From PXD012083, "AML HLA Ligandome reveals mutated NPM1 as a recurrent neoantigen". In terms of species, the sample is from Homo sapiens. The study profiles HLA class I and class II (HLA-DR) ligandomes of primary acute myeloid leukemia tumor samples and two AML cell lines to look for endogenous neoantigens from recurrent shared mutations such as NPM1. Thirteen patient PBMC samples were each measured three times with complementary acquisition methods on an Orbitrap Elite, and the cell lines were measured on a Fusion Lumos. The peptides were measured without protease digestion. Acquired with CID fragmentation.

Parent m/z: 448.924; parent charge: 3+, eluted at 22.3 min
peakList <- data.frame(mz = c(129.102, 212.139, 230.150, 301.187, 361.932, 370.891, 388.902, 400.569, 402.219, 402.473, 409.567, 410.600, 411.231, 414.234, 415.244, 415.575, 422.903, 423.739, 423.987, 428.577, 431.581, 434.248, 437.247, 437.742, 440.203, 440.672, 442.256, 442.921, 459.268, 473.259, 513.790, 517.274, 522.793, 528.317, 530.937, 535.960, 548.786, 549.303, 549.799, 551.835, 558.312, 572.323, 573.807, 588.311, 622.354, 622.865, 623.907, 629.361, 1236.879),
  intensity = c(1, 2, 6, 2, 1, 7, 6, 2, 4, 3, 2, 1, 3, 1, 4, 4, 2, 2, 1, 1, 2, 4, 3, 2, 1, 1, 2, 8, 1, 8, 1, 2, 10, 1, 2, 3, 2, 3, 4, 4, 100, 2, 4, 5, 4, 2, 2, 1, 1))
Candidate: TKAVAASKERNGL
Chance of being right: 99%
Modified residues: none
Elemental formula: C56H101N19O19
Theoretical neutral mass: 1343.7521 Da
Share of listed intensity explained: 71%
Bonds covered: 9 of 12
Protein match: Histone H1.5 (H1-5, P16401)
Position in protein: 48-60
Neutral mass: 1343.750 Da
Assignments: {"459.268": "y4", "588.311": "y5", "402.219": "y7 2+", "437.742": "y8 2+", "473.259": "y9 2+", "522.793": "y10 2+", "558.312": "y11 2+", "622.354": "y12 2+", "415.244": "y12 3+", "230.150": "b2", "301.187": "b3", "629.361": "b7", "513.790": "y10-H2O 2+", "549.303": "y11-H2O 2+", "549.799": "y11-NH3 2+", "212.139": "b2-H2O", "442.921": "precursor-H2O 3+", "415.575": "y12 3+ isotope"}